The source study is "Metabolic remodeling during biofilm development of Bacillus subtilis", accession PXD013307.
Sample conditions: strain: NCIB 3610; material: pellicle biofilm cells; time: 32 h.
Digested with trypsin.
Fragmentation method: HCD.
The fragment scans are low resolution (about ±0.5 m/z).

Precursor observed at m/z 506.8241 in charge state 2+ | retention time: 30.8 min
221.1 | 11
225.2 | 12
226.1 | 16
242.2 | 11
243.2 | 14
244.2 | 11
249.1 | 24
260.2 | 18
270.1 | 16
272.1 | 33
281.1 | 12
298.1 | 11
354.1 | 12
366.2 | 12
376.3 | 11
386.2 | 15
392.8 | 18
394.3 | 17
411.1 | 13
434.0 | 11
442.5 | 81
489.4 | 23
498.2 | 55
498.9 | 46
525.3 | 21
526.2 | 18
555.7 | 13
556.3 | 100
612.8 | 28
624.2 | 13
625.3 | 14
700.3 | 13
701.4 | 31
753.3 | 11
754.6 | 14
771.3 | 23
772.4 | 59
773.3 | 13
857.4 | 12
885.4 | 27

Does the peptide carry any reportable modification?
None.

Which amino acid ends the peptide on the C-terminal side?
Residue: lysine (K).

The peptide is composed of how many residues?
Number of residues: 9.

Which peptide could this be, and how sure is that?
* KIAPTIELK: almost certain

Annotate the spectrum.
b2-NH3 225.2, b2 242.2, y2 260.2, y7²⁺ 386.2, y8²⁺ 442.5, parent-H2O²⁺ 498.2, b6 624.2, y6 700.3, b7 753.3, y7 771.3

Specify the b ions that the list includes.
b2, b6 and b7.

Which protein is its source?
Fe(3+)-citrate-binding protein YfmC (yfmC, O34348), residues 139 to 147.

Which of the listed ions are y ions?
y2, y6, y7 and y8.

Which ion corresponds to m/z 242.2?
mz=242.2; ion=b2; description=the first 2 residues (KI), charge 1+